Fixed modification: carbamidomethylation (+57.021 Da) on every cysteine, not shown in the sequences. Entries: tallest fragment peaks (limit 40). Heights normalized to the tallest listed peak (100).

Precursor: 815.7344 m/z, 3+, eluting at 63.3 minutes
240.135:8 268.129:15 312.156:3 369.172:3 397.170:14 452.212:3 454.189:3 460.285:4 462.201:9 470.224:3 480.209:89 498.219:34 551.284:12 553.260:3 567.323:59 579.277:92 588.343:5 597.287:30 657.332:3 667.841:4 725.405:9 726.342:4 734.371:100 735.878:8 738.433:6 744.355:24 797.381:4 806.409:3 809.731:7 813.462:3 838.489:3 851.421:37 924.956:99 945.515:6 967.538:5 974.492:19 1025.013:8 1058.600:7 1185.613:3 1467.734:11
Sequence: [-17.0265]-QGVETVFAYPGGASMEIHQALTR
Match probability: 99%
Close rivals: none in contention
PTMs: cyclisation to pyroglutamate on the N-terminus
Molecular formula: C108H165N29O34S
Calculated mass: 2444.1794 Da
Intensity explained: 83%
Backbone bonds with an ion: 13 of 22
Residues whose order the peaks leave open: Q1-V3, A8-Y9, P10-G11, G12-A13, S14-M15, A20-R23
Peak assignments: 734.371 = y14 2+, 924.956 = y17 2+, 579.277 = b6-H2O, 480.209 = b5-H2O, 851.421 = y16 2+, 498.219 = b5, 597.287 = b6, 744.355 = b7, 974.492 = y18 2+, 268.129 = b3, 397.170 = b4, 1467.734 = y14, 725.405 = y6, 240.135 = a3, 1025.013 = y19 2+, 809.731 = p-H2O 3+, 588.343 = y5, 967.538 = y8, 797.381 = b8-H2O, 726.342 = b7-H2O, 460.285 = y4, 470.224 = a5, 838.489 = y7, 1185.613 = y10, 657.332 = y12 2+

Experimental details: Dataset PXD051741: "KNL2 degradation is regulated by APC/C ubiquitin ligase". Organism: Arabidopsis thaliana. Protease: trypsin. The instrument was maXis.